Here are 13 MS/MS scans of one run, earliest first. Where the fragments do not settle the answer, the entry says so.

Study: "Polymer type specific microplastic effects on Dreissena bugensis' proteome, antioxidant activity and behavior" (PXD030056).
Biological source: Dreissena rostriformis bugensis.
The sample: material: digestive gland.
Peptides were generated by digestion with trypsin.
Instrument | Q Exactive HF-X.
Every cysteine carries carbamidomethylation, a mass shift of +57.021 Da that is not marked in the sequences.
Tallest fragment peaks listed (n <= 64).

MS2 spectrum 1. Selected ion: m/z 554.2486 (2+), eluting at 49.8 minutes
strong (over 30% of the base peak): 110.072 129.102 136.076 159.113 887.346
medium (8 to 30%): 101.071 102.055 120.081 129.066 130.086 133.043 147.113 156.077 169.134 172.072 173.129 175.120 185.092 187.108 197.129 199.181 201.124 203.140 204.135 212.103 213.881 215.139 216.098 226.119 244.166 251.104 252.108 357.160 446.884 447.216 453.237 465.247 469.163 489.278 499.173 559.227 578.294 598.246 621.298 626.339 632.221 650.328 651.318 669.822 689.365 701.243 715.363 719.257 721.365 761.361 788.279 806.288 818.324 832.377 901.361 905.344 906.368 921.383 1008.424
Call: VSCGGHGYSLA (high)
Modified residues: only the fixed ones | Formula: C46H70N14O16S | Termini: one end was not made by the enzyme
Peak labels:
immonium H	110.072
immonium C(cam)	133.043
immonium Y	136.076
a2	159.113
b2	187.108
y2	203.140
int. GGH	252.108
y4	453.237
b6	598.246
y8	761.361
b8	818.324
b9-H2O	887.346
y9	921.383
y10	1008.424

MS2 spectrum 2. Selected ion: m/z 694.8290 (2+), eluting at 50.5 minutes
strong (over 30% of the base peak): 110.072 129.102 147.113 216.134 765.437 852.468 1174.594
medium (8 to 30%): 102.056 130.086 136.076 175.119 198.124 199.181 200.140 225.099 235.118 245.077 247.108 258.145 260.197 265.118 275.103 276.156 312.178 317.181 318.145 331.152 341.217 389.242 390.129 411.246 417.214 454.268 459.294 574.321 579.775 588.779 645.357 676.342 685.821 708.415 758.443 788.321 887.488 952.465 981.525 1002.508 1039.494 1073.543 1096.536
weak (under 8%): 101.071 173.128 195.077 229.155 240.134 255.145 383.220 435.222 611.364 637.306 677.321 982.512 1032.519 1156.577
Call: NPHSFETADLEK with an M+1 precursor (high)
Modified residues: none | Formula: C60H90N16O22
Peak labels:
immonium E	102.056
immonium H	110.072
y1-H2O	129.102
y1-NH3	130.086
y1	147.113
b2-NH3	195.077
y2-H2O	258.145
y2	276.156
b3-H2O	331.152
y3	389.242
y10-H2O++	579.775
y10++	588.779
y11++	637.306
y6	676.342
parent-NH3++	685.821
y8	952.465
y9	1039.494

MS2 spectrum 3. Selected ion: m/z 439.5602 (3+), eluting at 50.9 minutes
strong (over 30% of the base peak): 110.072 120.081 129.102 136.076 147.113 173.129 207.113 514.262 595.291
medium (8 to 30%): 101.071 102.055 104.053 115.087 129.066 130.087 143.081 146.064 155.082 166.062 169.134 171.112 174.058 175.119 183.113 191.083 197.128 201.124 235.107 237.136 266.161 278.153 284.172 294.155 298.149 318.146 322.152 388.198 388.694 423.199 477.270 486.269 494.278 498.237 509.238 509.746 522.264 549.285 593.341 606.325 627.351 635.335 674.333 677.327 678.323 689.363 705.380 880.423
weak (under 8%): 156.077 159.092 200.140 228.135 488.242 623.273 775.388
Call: TVVHGVQ(+0.98)PGYMK (high)
Modified residues: deamidation on Q7 | Formula: C59H93N15O17S
Peak labels:
immonium M	104.053
immonium H	110.072
y1-H2O	129.102
y1-NH3	130.087
immonium Y	136.076
y1	147.113
a2	173.129
b2-H2O	183.113
b2	201.124
y2	278.153
int. VHG	294.155
y5++	298.149
int. PGY	318.146
int. HGVQ(+0.98)	423.199
y4	498.237
b6	593.341
y5	595.291
y8	880.423

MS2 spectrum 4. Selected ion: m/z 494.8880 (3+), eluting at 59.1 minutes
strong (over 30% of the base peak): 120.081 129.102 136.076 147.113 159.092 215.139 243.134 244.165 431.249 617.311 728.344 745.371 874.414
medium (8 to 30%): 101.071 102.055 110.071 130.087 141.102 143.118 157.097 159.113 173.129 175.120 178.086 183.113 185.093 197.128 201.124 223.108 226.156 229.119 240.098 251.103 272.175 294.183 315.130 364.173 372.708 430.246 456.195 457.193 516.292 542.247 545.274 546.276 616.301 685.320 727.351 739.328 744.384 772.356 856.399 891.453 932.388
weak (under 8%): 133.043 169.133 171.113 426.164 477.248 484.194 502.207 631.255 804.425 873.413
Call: YSLWCSTEHGNK with an M+1 precursor (fairly high)
Modified residues: only the fixed ones | Formula: C64H92N18O21S
Peak labels:
immonium E	102.055
immonium H	110.071
y1-H2O	129.102
y1-NH3	130.087
immonium C(cam)	133.043
immonium Y	136.076
y1	147.113
immonium W	159.092
a2	223.108
b2	251.103
y6	685.320
y7	772.356
y8	932.388

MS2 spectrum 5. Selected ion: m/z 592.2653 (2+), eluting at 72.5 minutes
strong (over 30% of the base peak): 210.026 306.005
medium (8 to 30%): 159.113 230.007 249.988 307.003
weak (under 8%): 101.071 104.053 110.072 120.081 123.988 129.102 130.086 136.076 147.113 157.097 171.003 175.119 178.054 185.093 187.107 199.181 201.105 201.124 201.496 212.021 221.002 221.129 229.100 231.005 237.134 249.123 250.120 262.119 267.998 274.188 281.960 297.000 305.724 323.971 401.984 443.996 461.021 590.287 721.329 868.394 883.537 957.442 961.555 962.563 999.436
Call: SPMFMSNDVR (fairly high)
Modified residues: none | Formula: C49H78N14O16S2 | Termini: one end was not made by the enzyme
Peak labels:
immonium M	104.053
immonium F	120.081
a2	157.097
y1	175.119
b2	185.093
y2	274.188
y5	590.287
y6	721.329
y7	868.394
y8	999.436

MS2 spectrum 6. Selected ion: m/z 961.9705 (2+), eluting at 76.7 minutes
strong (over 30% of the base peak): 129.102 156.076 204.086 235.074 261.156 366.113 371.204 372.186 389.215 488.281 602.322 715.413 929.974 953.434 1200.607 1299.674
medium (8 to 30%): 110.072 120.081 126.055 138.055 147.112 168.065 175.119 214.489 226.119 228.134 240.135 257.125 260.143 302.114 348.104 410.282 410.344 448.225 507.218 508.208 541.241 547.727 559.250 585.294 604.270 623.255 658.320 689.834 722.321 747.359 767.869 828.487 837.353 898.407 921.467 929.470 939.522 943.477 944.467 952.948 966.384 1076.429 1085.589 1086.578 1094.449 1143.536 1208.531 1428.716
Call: M(+15.99)SMKEVDEQLLNVQNK with an M+1 precursor (low) or M(+15.99)SMKEVDEQILNVQNK with an M+1 precursor (low)
Peak labels (first sequence):
y1-H2O	129.102
y1	147.112
int. LN	228.134
b2	235.074
int. MK	260.143
y2	261.156
b3-CH4SO	302.114
b3-H2O	348.104
b3	366.113
y3-H2O	371.204
y3-NH3	372.186
y3	389.215
y4	488.281
b9++	547.727
b5-CH4SO	559.250
y5-NH3	585.294
y5	602.322
b10++	604.270
b5	623.255
b6-CH4SO	658.320
y6	715.413
b6	722.321
y7	828.487
b7	837.353
parent-CH4SO++	929.470
parent-CH4SO++ isotope	929.974
y8-NH3	939.522
parent-NH3++	952.948
b8	966.384
b9-H2O	1076.429
y9	1085.589
b9	1094.449
b10-CH4SO	1143.536
y10	1200.607
y11	1299.674
y12	1428.716

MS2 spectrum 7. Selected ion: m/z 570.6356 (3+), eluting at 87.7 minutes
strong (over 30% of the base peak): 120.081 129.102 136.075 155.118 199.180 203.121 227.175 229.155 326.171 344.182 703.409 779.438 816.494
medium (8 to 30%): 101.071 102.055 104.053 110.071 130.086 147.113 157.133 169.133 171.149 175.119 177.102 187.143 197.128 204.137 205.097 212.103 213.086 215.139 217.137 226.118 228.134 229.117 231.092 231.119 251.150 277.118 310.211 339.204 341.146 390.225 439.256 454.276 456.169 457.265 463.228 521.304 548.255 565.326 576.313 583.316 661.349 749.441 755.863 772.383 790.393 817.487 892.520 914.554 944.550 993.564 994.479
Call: VMIDEQTLPVEHLGK with an M+1 precursor (high)
Modified residues: none | Formula: C75H125N19O24S
Peak labels:
immonium Q	101.071
immonium E	102.055
immonium M	104.053
immonium H	110.071
y1-H2O	129.102
y1-NH3	130.086
y1	147.113
a2	203.121
y2	204.137
b2	231.119
int. LPV	310.211
int. PVE	326.171
y7++	390.225
int. LPVE	439.256
y4	454.276
int. PVEH	463.228
int. PVEHL	576.313
y5	583.316
y7	779.438
y8	892.520
y9	993.564

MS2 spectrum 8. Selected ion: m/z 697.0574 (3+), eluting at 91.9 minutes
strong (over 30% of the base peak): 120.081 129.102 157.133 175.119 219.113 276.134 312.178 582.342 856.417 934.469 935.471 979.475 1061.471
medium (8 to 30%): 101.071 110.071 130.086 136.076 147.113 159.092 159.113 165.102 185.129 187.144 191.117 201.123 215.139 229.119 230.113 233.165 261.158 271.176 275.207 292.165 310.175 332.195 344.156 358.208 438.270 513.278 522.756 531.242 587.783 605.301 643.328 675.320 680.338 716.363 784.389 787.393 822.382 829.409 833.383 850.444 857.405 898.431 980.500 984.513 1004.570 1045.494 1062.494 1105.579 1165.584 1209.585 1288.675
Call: KGTISITVGFVKPSNFTYK with an M+2 precursor (fairly high)
Modified residues: none | Formula: C98H155N23O27
Peak labels:
immonium F	120.081
y1-H2O	129.102
y1-NH3	130.086
immonium Y	136.076
y1	147.113
y2-H2O	292.165
y2	310.175
y7	856.417
y8	984.513
b10	1004.570

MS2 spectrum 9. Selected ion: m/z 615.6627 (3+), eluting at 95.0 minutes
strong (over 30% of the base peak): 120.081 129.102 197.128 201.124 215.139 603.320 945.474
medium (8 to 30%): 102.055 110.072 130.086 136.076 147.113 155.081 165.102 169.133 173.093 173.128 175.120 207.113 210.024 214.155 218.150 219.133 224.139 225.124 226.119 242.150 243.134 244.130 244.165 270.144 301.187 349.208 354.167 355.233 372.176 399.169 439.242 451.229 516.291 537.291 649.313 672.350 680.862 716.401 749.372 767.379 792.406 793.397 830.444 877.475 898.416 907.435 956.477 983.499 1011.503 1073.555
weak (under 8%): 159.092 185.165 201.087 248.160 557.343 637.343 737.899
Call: unidentified

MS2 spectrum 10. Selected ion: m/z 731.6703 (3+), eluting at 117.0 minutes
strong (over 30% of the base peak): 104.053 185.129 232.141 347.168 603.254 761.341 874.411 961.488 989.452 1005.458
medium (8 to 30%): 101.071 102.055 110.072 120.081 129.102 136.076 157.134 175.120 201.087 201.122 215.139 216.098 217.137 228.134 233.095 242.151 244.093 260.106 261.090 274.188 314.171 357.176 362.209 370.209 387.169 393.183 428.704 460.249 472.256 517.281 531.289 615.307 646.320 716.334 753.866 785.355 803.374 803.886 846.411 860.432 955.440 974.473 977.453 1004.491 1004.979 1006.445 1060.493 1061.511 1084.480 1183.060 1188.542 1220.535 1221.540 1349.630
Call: RM(+15.99)EADIAAMQADLDDALN(+0.98)GR (medium) or RMEADIAAM(+15.99)QADLDDALN(+0.98)GR (very low)
Peak labels (first sequence):
immonium Q	101.071
immonium E	102.055
immonium M	104.053
int. IA-CO	157.134
y1	175.120
int. IA	185.129
int. EA	201.087
y2	232.141
int. MQ	260.106
y3	347.168
int. ALN(+0.98)G	357.176
b7-H2O++	393.183
b8-H2O++	428.704
y4	460.249
y5	531.289
y6	646.320
y7	761.341
b7-H2O	785.355
b7	803.374
a8	846.411
b8	874.411
a9	977.453
y9	989.452
b9	1005.458
y10	1060.493
y11	1188.542

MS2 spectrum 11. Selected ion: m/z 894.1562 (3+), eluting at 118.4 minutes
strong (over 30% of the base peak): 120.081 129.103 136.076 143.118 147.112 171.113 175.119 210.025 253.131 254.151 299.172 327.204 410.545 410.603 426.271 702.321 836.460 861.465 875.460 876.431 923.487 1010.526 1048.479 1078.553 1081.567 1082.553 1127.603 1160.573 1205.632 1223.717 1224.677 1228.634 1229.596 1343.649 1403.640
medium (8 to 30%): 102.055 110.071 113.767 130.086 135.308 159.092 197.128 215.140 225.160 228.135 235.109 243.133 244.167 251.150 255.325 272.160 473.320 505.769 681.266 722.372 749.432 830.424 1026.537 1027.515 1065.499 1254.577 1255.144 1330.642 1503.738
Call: GLVGVVTRPTSGVIDFASSSFEGIKR with an M+1 precursor (high)
Modified residues: none | Formula: C119H195N33O37
Peak labels:
immonium E	102.055
immonium F	120.081
a2	143.118
b2	171.113
y1	175.119
b4	327.204
b5	426.271
y4	473.320
y9++	505.769
y6	749.432
y7	836.460
y8	923.487
y9	1010.526
y10	1081.567
y21++	1127.603
y23++	1205.632
b13	1223.717
y11	1228.634
y12	1343.649

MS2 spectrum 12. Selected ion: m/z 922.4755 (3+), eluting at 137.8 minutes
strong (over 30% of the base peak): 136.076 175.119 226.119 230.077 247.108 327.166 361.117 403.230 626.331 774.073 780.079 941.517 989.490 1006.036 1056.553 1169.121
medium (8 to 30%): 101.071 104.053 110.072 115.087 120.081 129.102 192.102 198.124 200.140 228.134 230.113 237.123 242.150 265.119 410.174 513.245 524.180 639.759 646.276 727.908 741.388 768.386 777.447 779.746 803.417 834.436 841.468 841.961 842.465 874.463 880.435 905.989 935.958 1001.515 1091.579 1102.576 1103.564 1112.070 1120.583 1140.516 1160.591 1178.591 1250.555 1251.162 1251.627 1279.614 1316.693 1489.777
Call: YTYPQTEAQEVGWITRPLIDIDR with an M+1 precursor (high)
Modified residues: none | Formula: C125H190N32O39
Peak labels:
immonium Q	101.071
immonium Y	136.076
y1	175.119
int. PQ-CO	198.124
int. PQ	226.119
int. QT	230.113
a2	237.123
b2-H2O	247.108
b2	265.119
int. PQT	327.166
y3	403.230
b3-H2O	410.174
y12++	727.908
y13++	777.447
y20+++	779.746
y20+++ isotope	780.079
y7	841.468
y14++	841.961
y14++ isotope	842.465
y15++	905.989
y16++	941.517
y17++	1006.036
y18++	1056.553
y19-NH3++	1112.070
y19++	1120.583
y20-NH3++	1160.591
y20++	1169.121

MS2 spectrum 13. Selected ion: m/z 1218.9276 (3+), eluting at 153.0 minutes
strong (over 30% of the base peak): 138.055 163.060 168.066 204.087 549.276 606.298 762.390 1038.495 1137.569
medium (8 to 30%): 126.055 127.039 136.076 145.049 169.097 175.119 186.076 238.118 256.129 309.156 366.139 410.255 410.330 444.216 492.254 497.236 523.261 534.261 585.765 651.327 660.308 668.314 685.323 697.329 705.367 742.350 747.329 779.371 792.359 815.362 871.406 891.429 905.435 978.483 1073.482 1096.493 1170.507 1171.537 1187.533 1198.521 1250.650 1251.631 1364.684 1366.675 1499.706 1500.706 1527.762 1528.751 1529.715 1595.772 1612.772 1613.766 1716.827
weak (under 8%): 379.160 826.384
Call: VGTQGNQWNLGQTDLPASASTYNIVFEGVGGPGYR with an M+1 precursor (fairly high)
Modified residues: none | Formula: C161H241N45O53
Peak labels:
immonium Y	136.076
int. PA	169.097
y1	175.119
y4-NH3++	238.118
int. PAS	256.129
int. TYN	379.160
y4	492.254
y5	549.276
y6	606.298
b7	685.323
y7	705.367
y8	762.390
b8	871.406
y9	891.429
y10	1038.495
y11	1137.569
y12	1250.650
y13	1364.684
y14	1527.762
b15	1612.772
b15 isotope	1613.766